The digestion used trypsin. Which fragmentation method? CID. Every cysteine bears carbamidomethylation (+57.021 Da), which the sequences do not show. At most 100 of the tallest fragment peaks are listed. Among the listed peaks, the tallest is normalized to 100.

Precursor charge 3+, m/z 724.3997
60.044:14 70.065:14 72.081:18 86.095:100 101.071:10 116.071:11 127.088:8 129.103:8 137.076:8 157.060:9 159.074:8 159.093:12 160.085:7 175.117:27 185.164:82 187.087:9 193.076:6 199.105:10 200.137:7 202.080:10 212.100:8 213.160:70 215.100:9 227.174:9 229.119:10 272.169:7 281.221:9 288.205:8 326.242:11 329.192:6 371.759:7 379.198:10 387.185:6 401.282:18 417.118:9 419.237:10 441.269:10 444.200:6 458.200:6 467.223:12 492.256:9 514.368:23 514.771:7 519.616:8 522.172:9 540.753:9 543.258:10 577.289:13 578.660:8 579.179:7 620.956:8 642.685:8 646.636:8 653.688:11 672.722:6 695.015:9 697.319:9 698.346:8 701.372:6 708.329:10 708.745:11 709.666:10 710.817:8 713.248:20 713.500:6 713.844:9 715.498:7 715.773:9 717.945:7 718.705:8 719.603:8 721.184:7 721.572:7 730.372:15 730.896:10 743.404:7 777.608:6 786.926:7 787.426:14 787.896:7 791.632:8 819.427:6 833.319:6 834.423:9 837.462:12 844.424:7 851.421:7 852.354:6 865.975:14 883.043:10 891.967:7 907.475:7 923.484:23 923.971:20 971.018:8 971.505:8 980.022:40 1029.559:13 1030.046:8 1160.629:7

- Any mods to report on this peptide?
  No, none to report.

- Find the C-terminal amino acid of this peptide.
  The residue is arginine (R).

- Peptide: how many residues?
  Its length is 20 residues.

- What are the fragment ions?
  imm(S)	60.044
imm(V)	72.081
imm(L/I)	86.095
y1	175.117
a2	185.164
int(SN)	202.080
b2	213.160
int(IL)	227.174
int(ID)	229.119
y2	288.205
b3	326.242
int(IDGT)	387.185
y3	401.282
b4	441.269
y4	514.368
y18+++	653.688
y14++	786.926
y15++	837.462
y16++	865.975
y17++	923.484
y18-H2O++	971.018
y18-NH3++	971.505
y18++	980.022
y19++	1029.559

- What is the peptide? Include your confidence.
  LVIDGTLDGKDDTSNILILR
Est. probability: 99%